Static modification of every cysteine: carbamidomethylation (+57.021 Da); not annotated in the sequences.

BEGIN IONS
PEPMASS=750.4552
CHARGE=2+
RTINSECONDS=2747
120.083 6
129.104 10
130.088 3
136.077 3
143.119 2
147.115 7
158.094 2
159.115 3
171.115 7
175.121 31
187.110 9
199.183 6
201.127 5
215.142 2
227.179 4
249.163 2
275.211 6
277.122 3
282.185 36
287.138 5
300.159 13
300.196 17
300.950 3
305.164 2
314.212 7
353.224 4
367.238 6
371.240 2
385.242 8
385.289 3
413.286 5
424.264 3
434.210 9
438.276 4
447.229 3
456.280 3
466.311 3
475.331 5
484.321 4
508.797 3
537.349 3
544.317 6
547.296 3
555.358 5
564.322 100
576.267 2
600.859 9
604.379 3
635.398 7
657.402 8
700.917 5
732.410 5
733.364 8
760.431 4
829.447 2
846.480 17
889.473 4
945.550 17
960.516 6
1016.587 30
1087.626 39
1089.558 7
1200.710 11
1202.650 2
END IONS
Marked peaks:
129.104	y1-H2O
130.088	y1-NH3
147.115	y1
159.115	a2
187.110	b2
199.183	LL-CO internal
201.127	SL internal
227.179	LL internal
275.211	y2
282.185	b3-H2O
300.196	b3
314.212	SLL internal
385.289	a4
413.286	b4
466.311	b5-H2O
475.331	y4
484.321	b5
508.797	y9 2+
537.349	b6-H2O
544.317	y10 2+
555.358	b6
600.859	y11 2+
604.379	y5
657.402	y12 2+
700.917	y13 2+
829.447	y7-NH3
846.480	y7
945.550	y8
1016.587	y9
1087.626	y10
1200.710	y11
Interpretation: VSLLAAVNQESIKK [99%]
Mods: none
Calculated mass: 1498.8719 Da
Matched intensity: 52%
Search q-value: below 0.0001
Protein: Alanine--tRNA ligase (alaS, A0AAW8RDL1)
Position in protein: 818-831
Measured neutral mass: 1498.896 Da
Probable second peptide in the scan: VAEIEAEGDVATGIK, charge 2, m/z 751.40; its peaks: b2 171.115, b3 300.159, y8 760.431, y9 889.473, y10 960.516, y11 1089.558, y12 1202.650

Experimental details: Experimental condition: material: bacterial cells; medium: meat simulation medium; time: exponential growth phase. Protease: trypsin. The fragmentation method was HCD, and the measurements were made on Q Exactive HF-X.